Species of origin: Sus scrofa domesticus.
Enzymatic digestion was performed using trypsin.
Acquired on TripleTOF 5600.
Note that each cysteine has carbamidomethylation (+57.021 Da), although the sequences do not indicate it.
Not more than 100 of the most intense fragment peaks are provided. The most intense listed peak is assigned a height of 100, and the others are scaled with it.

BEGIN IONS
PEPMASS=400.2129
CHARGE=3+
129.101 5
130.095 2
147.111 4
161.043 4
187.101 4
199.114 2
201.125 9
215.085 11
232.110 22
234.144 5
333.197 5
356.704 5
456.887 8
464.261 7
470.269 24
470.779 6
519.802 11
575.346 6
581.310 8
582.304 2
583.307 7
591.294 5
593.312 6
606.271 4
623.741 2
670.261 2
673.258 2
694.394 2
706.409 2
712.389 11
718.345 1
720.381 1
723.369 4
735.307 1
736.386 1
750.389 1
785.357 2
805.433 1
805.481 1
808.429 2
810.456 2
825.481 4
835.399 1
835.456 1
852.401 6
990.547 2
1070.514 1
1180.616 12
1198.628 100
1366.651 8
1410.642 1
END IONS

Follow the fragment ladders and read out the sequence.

The precursor is at m/z 400.2129, its charge is 3+, and its neutral mass is 1197.617 Da.

y fragments, read from the C-terminus, starting with one water and one proton (19.018):
y1 147.111: +128.093 = K
y2 234.144: +87.033 = S
y? 575.346: +341.202 = a gap of unknown composition
y? 712.389: +137.043 = H
y? 825.481: +113.092 = L/I
Interval from the last y ion to the full peptide (MH+): 373.14 = a gap of unknown composition

The b series goes from the N-terminus, and its starting value is a proton (1.007):
b? 723.369: +722.362 = a gap of unknown composition
b? 852.401: +129.032 = E
Taking water and the last b ion from MH+ leaves 328.21 = a gap of unknown composition

The complement of y 575.346 lies 99.08 from b 723.369: V
The complement of y 234.144 lies 113.09 from b 852.401: L/I

That gives {373.14}LHVELSK; these steps do not settle the rest. Each L may be isoleucine.

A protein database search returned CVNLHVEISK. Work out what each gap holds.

Gap 373.14 -> C(+57.02)VN (373.142)
Its calculated mass is 1197.618 Da, and the precursor gives 1197.617.

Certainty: very strong, 99%
Assignments: {"y1-H2O": 129.101, "y1": 147.111, "a2": 232.110, "y2": 234.144, "y6^2": 356.704, "internal VNLH": 464.261, "y8^2": 470.269, "y9^2": 519.802, "y5": 575.346, "b5-H2O": 606.271, "y6-H2O": 694.394, "y6": 712.389, "b6": 723.369, "y7": 825.481, "b7": 852.401, "p": 1198.628}